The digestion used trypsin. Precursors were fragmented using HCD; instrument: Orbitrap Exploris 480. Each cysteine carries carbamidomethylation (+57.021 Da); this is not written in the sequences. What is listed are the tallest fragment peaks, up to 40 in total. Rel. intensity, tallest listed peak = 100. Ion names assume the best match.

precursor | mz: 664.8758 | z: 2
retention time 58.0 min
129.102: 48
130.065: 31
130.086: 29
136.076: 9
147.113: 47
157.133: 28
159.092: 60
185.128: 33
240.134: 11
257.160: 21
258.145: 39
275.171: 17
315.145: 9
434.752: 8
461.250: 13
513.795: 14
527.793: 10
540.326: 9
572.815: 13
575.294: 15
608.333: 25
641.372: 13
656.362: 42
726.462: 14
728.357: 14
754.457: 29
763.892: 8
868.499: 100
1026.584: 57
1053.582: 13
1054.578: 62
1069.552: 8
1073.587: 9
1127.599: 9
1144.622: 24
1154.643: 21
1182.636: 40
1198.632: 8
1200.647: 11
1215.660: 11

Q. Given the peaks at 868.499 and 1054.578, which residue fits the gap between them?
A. Gap of 186.079 observed, consistent with residue mass 186.079 for tryptophan (W).

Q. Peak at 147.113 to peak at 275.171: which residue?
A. For a gap of 128.058, the match is glutamine (Q), with residue mass 128.059.

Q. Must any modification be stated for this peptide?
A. None.

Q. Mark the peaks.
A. y1-H2O at 129.102; y1-NH3 at 130.086; y1 at 147.113; a2 at 157.133; Imm-W at 159.092; b2 at 185.128; y2-H2O at 257.160; y2-NH3 at 258.145; y2 at 275.171; WQ internal at 315.145; b8++ at 434.752; y3 at 461.250; b9++ at 527.793; b5 at 540.326; y9++ at 572.815; y4 at 575.294; y10++ at 608.333; b6 at 641.372; precursor-NH3++ at 656.362; a7 at 726.462; b7 at 754.457; b8 at 868.499; a9 at 1026.584; b9 at 1054.578; y8 at 1073.587; y9-NH3 at 1127.599; y9 at 1144.622; a10 at 1154.643; b10 at 1182.636; y10-NH3 at 1198.632; y10 at 1215.660

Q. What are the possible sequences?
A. IAAQRTINWQK
Confidence: 99%

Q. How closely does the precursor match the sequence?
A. Against the calculated m/z of 664.8753, the error is +0.7 ppm.

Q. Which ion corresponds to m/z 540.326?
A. The peak at m/z 540.326 belongs to b5, i.e. the first 5 residues (IAAQR), charge 1+.